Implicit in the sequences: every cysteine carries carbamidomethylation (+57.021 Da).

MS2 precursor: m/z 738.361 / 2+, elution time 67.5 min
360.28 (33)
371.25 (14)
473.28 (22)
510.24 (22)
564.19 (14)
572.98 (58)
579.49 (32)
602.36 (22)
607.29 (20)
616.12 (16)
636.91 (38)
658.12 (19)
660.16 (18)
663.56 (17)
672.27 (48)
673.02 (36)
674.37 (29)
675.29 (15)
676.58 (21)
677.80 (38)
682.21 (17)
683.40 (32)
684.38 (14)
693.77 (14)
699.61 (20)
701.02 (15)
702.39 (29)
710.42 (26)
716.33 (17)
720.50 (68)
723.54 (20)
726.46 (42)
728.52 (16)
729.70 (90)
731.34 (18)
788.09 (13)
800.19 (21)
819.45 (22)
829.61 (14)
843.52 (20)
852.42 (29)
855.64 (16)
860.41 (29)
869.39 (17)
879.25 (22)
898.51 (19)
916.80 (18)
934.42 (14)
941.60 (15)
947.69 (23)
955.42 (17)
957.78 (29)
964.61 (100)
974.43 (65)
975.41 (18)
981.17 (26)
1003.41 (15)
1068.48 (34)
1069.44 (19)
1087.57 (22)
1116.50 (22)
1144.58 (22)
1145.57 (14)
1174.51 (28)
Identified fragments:
parent-H2O++: 729.70
y8: 974.43
b11++: 636.91
y3: 360.28
y7: 860.41
y10: 1174.51
y5: 602.36
b10: 1116.50
y4: 473.28
y9: 1087.57
y8 iso1: 975.41
y6: 731.34
b9: 1003.41
b4-H2O: 371.25
Potential peptides: {"MGLSLNEEEIRAN": "confident, 99%"}
Matched intensity: 26% | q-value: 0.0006 | Source protein: Syntenin-1 (SDCBP, O00560) | Species: Homo sapiens | Observed mass: 1474.707 Da | Stretches of unproven order: M1-L3, A12-N13

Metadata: Sample source (organism): Homo sapiens. Conditions of this sample: method: Orbitrap Fusion Lumos, chymotrypsin digest, CID. Protease used: chymotrypsin. Fragment ions were generated by CID. Fragment m/z values are accurate only to about 0.5.